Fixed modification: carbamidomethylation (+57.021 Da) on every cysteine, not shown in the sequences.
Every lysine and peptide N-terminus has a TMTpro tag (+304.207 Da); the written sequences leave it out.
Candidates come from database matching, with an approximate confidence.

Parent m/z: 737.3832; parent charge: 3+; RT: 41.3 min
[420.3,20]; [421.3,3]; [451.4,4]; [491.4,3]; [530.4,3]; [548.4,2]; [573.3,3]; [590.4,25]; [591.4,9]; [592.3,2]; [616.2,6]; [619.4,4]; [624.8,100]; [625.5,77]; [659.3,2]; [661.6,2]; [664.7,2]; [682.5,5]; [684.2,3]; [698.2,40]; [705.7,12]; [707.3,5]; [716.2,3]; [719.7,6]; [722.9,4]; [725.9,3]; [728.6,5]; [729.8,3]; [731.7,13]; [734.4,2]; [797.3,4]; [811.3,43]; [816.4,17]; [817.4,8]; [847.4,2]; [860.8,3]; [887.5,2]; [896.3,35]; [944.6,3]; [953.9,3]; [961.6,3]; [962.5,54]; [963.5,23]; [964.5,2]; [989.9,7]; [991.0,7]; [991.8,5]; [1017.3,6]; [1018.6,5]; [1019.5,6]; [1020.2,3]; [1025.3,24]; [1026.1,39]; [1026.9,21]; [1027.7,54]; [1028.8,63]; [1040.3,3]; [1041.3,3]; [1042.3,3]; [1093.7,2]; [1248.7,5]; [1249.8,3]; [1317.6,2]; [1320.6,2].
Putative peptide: DAGADLDKPEPTCGR [0.99]
Intensity explained: 51%
Organism: Homo sapiens
Neutral mass: 2209.128 Da
Assigned peaks:
mz,ion
420.3,b(1)
421.3,b(1)+i
491.4,b(2)
530.4,b(3)-H2O
548.4,b(3)
573.3,y(5)-NH3
590.4,y(5)
591.4,y(5)+i
619.4,b(4)
624.8,y(8)^2
682.5,y(9)^2
698.2,b(8)^2
731.7,precursor-H2O^3
734.4,b(5)
811.3,b(10)^2
816.4,y(7)
817.4,y(7)+i
847.4,b(6)
896.3,y(14)^2
944.6,b(7)-H2O
962.5,b(7)
963.5,b(7)+i
1018.6,b(14)^2
1248.7,y(8)
1249.8,y(8)+i

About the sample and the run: Species of origin: Homo sapiens. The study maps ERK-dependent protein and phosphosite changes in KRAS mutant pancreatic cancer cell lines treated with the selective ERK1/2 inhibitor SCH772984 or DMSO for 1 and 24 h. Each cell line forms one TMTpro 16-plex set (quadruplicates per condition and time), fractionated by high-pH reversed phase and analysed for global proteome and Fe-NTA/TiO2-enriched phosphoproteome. Conditions of this sample: material: cultured cells; health: pancreatic ductal adenocarcinoma (KRAS mutant); extract: total peptides (global proteome); multiplexed conditions: SCH772984 1 uM vs vehicle (DMSO), 1 h and 24 h; fraction: 8. The protein sample was treated with trypsin for digestion. Instrument: Orbitrap Fusion Lumos, CID. Fragment tolerance: 0.5 m/z.